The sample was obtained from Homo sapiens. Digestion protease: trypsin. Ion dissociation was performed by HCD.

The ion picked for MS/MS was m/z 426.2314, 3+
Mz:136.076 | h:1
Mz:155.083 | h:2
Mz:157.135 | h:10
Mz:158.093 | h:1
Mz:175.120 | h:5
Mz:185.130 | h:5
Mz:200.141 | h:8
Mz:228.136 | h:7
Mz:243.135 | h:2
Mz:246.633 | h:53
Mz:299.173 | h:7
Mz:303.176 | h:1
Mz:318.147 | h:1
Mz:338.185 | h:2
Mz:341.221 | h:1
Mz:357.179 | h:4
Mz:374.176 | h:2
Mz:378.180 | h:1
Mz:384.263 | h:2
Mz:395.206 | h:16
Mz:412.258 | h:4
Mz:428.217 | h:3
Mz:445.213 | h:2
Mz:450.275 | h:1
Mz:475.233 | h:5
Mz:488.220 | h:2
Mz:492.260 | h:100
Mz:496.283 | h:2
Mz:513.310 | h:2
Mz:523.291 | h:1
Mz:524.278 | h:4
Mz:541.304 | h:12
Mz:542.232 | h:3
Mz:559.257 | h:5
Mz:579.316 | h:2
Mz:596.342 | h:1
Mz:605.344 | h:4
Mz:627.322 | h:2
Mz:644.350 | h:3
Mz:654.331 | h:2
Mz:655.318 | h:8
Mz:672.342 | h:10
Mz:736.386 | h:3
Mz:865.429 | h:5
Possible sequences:
* ALNIEMLPGYR: 0.99
Modifications: none
Elemental formula: C57H93N15O16S
Bonds covered: 9 of 10
From protein: Procollagen galactosyltransferase 2 (COLGALT2, Q8IYK4)
Taxon: Homo sapiens
Neutral mass: 1275.672 Da
Order taken from the database: A1-L2
Fragment annotation: 492.26 (y4) | 246.63 (y4^2) | 395.21 (y3) | 541.30 (b5) | 672.34 (b6) | 157.14 (a2) | 200.14 (internal-LN-28) | 655.32 (b6-17) | 299.17 (b3) | 228.14 (internal-LN) | 865.43 (y7) | 475.23 (y4-17) | 185.13 (b2) | 175.12 (y1) | 357.18 (internal-NIE) | 412.26 (b4) | 605.34 (y5) | 524.28 (b5-17) | 736.39 (y6) | 644.35 (a6) | 488.22 (internal-NIEM) | 384.26 (a4) | 654.33 (b6-18) | 338.19 (y2) | 374.18 (internal-IEM) | 155.08 (internal-PG) | 513.31 (a5) | 243.14 (internal-IE) | 318.15 (internal-PGY) | 303.18 (y5^2) | 136.08 (imm(Y)) | 158.09 (y1-17) | 523.29 (b5-18) | 378.18 (y3-17) | 341.22 (internal-LNI)